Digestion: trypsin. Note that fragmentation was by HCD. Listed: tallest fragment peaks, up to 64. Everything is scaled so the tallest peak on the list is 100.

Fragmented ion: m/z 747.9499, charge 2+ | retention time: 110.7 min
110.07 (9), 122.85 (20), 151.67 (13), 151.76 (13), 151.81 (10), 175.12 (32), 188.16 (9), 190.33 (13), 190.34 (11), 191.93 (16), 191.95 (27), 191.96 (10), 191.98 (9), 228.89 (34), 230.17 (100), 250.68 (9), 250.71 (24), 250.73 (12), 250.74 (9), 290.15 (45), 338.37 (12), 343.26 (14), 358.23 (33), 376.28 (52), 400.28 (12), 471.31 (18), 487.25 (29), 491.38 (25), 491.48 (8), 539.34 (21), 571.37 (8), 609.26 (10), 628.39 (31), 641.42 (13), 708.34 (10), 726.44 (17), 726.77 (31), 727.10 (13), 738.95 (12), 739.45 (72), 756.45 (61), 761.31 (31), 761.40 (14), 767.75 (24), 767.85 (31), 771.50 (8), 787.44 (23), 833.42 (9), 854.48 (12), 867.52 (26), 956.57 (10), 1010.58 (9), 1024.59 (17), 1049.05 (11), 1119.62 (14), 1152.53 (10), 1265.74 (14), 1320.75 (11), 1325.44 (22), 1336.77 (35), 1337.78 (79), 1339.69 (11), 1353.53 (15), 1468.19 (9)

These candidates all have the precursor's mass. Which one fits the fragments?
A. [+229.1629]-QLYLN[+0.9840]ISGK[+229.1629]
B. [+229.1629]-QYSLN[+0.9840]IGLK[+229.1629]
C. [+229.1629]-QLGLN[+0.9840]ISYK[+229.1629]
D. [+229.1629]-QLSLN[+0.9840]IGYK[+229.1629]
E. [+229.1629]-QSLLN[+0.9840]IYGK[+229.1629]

(C)
Matching the b and y ions to the spectrum gives 5 for A, 3 for B, 11 for C, 7 for D and 3 for E.

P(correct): 99%
Assigned peaks: cleaved tag = 230.17, b1 = 358.23, y1 = 376.28, b2 = 471.31, y2 = 539.34, b4 = 641.42, prec-H2O++ = 738.95, y4 = 739.45, b5 = 756.45, y5 = 854.48, b7 = 956.57, y7 = 1024.59, b8 = 1119.62